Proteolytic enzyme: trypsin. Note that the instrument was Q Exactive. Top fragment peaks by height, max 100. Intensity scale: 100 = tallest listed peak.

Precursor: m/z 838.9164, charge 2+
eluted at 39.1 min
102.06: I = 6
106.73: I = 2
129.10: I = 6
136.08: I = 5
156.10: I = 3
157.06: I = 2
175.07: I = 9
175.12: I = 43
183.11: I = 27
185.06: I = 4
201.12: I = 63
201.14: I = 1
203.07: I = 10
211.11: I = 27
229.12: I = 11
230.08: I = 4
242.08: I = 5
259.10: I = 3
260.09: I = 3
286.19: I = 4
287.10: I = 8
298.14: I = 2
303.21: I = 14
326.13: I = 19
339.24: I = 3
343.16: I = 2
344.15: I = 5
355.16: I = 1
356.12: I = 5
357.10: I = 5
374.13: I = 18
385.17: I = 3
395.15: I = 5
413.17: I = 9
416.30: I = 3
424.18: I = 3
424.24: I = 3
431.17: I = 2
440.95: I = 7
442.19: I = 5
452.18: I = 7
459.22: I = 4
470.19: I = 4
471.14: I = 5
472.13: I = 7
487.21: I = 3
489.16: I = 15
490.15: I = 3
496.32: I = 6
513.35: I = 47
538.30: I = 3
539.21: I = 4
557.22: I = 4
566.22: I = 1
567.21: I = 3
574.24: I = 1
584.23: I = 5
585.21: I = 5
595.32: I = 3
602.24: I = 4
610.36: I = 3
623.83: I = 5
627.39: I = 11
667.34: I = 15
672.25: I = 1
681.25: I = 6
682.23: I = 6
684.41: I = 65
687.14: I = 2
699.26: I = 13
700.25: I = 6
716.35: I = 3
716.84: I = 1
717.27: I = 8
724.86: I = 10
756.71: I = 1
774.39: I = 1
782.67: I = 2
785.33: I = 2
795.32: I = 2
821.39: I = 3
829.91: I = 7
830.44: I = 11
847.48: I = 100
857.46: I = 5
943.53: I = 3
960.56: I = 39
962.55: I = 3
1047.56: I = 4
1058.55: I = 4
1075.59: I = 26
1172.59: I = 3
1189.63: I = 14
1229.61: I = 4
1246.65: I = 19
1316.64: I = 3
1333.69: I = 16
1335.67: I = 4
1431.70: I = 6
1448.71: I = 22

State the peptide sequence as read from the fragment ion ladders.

Precursor record: m/z 838.9164 | charge 2+ | neutral mass 1675.818 Da.

From the C-terminus, the y series, with water plus one proton (19.018) as its origin:
y1 175.12: +156.10 = R
y2 303.21: +128.09 = K
y3 416.30: +113.09 = L/I
y4 513.35: +97.05 = P
y5 627.39: +114.04 = N
y6 684.41: +57.02 = G
y7 847.48: +163.07 = Y
y8 960.56: +113.08 = L/I
y9 1075.59: +115.03 = D
y10 1189.63: +114.04 = N
y11 1246.65: +57.02 = G
y12 1333.69: +87.04 = S
y13 1448.71: +115.02 = D
Gap from the last y ion to MH+: 228.12 = a gap (could be D + L/I, or E + V, in either order)

b series read N-terminus first; origin at a proton (1.007):
b2 229.12: +228.11 = a gap (could be D + L/I, or E + V, or M + P, in either order)
b3 344.15: +115.03 = D
b4 431.17: +87.02 = S
b6 602.24: +171.07 = a gap (could be G + N, in either order)
b7 717.27: +115.03 = D

Putting the steps together: {228.11}DSGNDLYGNPLKR. This is not a full sequence. Each L may be isoleucine.

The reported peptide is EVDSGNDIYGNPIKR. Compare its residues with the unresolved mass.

228.11 = EV (calculated 228.111)
Peptide mass: 1675.817 Da (calculated).

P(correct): 99%
Assigned peaks:
  102.06 a1
  136.08 Y immonium
  175.07 internal-DS-CO
  175.12 y1
  185.06 internal-DS-H2O
  201.12 a2
  203.07 internal-DS
  211.11 b2-H2O
  229.12 b2
  230.08 internal-ND
  242.08 internal-DSG-H2O
  259.10 internal-SGN
  260.09 internal-DSG
  286.19 y2-NH3
  287.10 internal-GND
  303.21 y2
  326.13 b3-H2O
  339.24 internal-PIK
  343.16 internal-NDI
  344.15 b3
  374.13 internal-DSGN
  413.17 b4-H2O
  416.30 y3
  424.24 y7²⁺
  431.17 b4
  470.19 b5-H2O
  496.32 y4-NH3
  513.35 y4
  538.30 y9²⁺
  574.24 a6
  584.23 b6-H2O
  585.21 b6-NH3
  595.32 y10²⁺
  602.24 b6
  610.36 y5-NH3
  623.83 y11²⁺
  627.39 y5
  667.34 y12²⁺
  684.41 y6
  699.26 b7-H2O
  716.35 y13-NH3²⁺
  717.27 b7
  724.86 y13²⁺
  774.39 y14²⁺
  829.91 precursor-H2O²⁺
  847.48 y7
  943.53 y8-NH3
  960.56 y8
  1058.55 y9-NH3
  1075.59 y9
  1189.63 y10
  1246.65 y11
  1333.69 y12
  1431.70 y13-NH3
  1448.71 y13